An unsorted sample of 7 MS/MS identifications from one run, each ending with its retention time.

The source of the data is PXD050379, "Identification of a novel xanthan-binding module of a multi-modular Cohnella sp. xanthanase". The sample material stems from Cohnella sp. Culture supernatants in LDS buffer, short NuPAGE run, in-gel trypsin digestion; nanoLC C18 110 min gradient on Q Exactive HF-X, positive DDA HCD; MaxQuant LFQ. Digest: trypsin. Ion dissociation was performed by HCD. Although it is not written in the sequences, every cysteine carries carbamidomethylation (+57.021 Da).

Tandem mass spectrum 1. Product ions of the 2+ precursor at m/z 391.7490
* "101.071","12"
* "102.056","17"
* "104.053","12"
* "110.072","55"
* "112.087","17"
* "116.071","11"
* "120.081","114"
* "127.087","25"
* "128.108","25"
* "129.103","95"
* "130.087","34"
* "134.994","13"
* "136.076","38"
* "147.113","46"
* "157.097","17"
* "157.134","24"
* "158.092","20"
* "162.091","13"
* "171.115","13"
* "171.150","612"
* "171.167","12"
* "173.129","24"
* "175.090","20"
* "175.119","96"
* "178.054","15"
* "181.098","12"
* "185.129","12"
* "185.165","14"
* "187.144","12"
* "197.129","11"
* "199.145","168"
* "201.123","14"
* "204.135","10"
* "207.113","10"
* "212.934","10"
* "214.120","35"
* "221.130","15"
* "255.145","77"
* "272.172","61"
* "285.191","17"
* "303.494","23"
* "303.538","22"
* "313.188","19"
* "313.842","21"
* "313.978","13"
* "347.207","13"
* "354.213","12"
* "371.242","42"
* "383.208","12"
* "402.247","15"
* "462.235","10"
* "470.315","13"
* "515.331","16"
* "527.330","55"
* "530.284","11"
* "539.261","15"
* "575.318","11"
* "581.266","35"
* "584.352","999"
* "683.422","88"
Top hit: VVGGVVPR 0.99
Peak assignments: y1 175.119, y2 272.172, y3 371.242, y5 527.330, y6 584.352, y7 683.422, b2 199.145, b4 313.188, y1-17 158.092, y2-17 255.145, y3-17 354.213, a2 171.150, a4 285.191, VG-28 internal 129.103, VG internal 157.097, VP internal 197.129, VGG internal 214.120, R-17 immonium 112.087
Eluted at 32.8 min

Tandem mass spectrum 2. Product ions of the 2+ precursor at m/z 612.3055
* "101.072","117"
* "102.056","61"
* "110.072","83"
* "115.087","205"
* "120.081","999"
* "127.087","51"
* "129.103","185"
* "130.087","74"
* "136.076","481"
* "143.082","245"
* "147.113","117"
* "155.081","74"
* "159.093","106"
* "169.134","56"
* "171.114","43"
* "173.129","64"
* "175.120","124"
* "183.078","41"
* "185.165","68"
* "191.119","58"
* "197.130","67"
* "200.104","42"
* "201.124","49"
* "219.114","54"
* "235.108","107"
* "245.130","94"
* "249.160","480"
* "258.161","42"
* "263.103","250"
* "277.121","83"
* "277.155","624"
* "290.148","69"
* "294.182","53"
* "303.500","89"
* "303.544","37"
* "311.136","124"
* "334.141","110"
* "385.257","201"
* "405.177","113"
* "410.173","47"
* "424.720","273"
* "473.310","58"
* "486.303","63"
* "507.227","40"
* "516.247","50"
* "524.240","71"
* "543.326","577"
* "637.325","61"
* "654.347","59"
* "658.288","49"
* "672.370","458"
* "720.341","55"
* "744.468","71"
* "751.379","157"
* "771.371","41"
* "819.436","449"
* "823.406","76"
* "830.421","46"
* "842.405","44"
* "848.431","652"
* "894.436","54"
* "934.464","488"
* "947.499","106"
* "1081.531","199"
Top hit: AAFDFEGTPLR 0.90
Peak assignments: y1 175.120, y3 385.257, y4 486.303, y5 543.326, y6 672.370, y7 819.436, y8 934.464, y9 1081.531, b2 143.082, b3 290.148, b4 405.177, a2 115.087, AF-28 internal 191.119, AF internal 219.114, FD-28 internal 235.108, FD internal 263.103, FE internal 277.121, AFD internal 334.141, FDF internal 410.173, E immonium 102.056, F immonium 120.081
Eluted at 51.4 min

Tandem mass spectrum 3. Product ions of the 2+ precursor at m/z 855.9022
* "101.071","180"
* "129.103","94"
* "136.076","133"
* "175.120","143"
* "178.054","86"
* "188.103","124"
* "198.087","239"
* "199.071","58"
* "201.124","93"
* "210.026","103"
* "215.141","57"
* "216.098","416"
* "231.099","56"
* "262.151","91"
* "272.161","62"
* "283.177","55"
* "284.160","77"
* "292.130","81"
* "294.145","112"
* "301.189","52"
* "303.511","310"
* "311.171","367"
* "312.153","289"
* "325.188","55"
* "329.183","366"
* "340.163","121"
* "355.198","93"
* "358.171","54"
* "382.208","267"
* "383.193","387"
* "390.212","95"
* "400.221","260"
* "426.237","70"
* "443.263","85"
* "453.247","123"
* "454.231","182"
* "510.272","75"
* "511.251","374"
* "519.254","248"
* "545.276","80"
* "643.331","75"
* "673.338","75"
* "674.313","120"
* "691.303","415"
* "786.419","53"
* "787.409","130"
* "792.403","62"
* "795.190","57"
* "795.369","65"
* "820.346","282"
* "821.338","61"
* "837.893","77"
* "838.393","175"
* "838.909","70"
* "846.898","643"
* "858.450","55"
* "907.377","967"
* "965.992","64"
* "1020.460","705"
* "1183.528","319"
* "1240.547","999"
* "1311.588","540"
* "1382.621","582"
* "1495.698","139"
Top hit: QSIAAGYLSEGDEQSR 0.99
Peak assignments: y1 175.120, y2 262.151, y3 390.212, y4 519.254, y6 691.303, y7 820.346, y8 907.377, y9 1020.460, y10 1183.528, y11 1240.547, y12 1311.588, y13 1382.621, y14 1495.698, b2 216.098, b3 329.183, b4 400.221, b2-18 198.087, b2-17 199.071, b3-18 311.171, b3-17 312.153, b4-18 382.208, b4-17 383.193, b5-18 453.247, b5-17 454.231, b6-18 510.272, b6-17 511.251, b7-18 673.338, b7-17 674.313, b8-18 786.419, a1 101.071, a2 188.103, a3 301.189, p-18(2+) 846.898, SI internal 201.124, SIA internal 272.161, AGY internal 292.130, Y immonium 136.076
Eluted at 42.2 min

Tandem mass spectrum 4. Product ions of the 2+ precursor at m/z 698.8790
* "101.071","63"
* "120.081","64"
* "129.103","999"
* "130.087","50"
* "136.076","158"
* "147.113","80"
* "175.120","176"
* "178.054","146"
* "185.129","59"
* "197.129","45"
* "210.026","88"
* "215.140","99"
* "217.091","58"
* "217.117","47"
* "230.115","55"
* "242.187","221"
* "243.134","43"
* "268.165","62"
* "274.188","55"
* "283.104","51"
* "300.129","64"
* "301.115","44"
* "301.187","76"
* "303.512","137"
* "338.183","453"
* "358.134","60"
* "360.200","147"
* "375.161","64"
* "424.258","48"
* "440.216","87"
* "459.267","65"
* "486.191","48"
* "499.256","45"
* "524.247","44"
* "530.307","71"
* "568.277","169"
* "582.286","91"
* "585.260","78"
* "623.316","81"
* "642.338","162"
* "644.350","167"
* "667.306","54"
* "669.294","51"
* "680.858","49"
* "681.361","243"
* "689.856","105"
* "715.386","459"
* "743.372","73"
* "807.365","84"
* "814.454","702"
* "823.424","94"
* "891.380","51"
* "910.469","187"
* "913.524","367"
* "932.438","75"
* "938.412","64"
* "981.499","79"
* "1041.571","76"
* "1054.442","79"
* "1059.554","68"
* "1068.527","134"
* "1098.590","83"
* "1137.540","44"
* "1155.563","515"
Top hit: LKSSASTVVADYR 0.99
Peak assignments: y1 175.120, y2 338.183, y4 524.247, y5 623.316, y7 823.424, y8 910.469, y9 981.499, y10 1068.527, y11 1155.563, y12(2+) 642.338, b2 242.187, b11 1059.554, y11-18 1137.540, b11-18 1041.571, Y immonium 136.076
Eluted at 34.1 min

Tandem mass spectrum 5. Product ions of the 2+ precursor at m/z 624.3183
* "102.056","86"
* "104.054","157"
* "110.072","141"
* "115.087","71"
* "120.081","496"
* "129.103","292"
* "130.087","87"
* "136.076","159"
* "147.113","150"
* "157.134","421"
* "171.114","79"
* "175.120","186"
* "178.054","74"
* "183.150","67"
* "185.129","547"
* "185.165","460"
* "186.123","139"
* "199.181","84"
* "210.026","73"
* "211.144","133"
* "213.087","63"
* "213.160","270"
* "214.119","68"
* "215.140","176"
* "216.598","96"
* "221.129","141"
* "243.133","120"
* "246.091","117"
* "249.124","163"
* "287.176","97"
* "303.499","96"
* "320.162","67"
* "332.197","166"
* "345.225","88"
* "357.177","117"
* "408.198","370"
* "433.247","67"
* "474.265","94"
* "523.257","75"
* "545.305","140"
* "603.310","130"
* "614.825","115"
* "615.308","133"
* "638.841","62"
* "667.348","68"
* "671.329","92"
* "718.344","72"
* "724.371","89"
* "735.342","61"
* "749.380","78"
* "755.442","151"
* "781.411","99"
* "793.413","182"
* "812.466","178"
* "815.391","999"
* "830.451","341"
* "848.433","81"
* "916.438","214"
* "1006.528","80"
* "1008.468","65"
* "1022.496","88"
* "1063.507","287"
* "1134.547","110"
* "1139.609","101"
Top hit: IAFTPDEEIGR 0.99
Peak assignments: y1 175.120, y3 345.225, y4 474.265, y5 603.310, y6 718.344, y7 815.391, y7(2+) 408.198, y8 916.438, y9 1063.507, y10 1134.547, b2 185.129, b3 332.197, b4 433.247, y9-18(2+) 523.257, a2 157.134, p-18(2+) 615.308, IG internal 171.114, PD internal 213.087, EI-28 internal 215.140, FT-28 internal 221.129, EI internal 243.133, FT internal 249.124, AFT internal 320.162, E immonium 102.056, F immonium 120.081
Eluted at 46.3 min

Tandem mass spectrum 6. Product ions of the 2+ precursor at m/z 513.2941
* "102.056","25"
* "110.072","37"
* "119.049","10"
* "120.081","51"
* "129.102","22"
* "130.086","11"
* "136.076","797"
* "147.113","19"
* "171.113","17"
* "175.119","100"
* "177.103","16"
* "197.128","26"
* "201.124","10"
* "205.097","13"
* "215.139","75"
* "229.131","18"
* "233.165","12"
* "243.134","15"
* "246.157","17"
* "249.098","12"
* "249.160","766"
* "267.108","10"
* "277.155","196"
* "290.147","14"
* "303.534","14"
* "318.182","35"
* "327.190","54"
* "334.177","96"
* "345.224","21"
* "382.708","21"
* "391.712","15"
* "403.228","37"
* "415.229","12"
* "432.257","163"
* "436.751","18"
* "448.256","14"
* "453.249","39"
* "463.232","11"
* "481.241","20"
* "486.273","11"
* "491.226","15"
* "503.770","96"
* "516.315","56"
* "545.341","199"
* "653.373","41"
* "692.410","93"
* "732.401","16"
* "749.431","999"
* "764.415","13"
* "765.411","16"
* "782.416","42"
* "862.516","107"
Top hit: YLGFISVAR 0.99
Peak assignments: y1 175.119, y2 246.157, y3 345.224, y4 432.257, y5 545.341, y6 692.410, y7 749.431, y8 862.516, b2 277.155, b3 334.177, b4 481.241, y2-17 229.131, y4-17 415.229, y7-17 732.401, b4-18 463.232, a2 249.160, a4 453.249, LG internal 171.113, GF-28 internal 177.103, IS internal 201.124, GF internal 205.097, LGF internal 318.182, F immonium 120.081, Y immonium 136.076
Eluted at 52.6 min

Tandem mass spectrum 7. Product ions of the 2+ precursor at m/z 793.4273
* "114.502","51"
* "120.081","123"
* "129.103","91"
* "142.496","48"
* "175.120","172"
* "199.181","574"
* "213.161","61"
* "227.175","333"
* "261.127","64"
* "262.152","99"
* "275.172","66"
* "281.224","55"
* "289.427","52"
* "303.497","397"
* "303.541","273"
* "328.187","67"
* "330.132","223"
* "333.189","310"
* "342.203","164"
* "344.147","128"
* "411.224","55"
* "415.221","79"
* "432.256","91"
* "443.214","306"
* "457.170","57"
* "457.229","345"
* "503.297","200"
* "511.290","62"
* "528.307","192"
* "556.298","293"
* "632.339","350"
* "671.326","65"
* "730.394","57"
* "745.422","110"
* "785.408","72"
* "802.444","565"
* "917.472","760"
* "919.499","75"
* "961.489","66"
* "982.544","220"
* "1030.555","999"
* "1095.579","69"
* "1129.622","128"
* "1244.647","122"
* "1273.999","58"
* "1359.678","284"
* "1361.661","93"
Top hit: LLDDVLDGIEAVASR 0.99
Peak assignments: y1 175.120, y2 262.152, y3 333.189, y4 432.256, y5 503.297, y6 632.339, y7 745.422, y8 802.444, y9 917.472, y10 1030.555, y11 1129.622, y12 1244.647, y13 1359.678, b2 227.175, b3 342.203, b4 457.229, b5 556.298, y8-17 785.408, a2 199.181, a5 528.307, VL internal 213.161, DVL internal 328.187, DDV internal 330.132, LDD internal 344.147, LDDV internal 443.214
Eluted at 64.6 min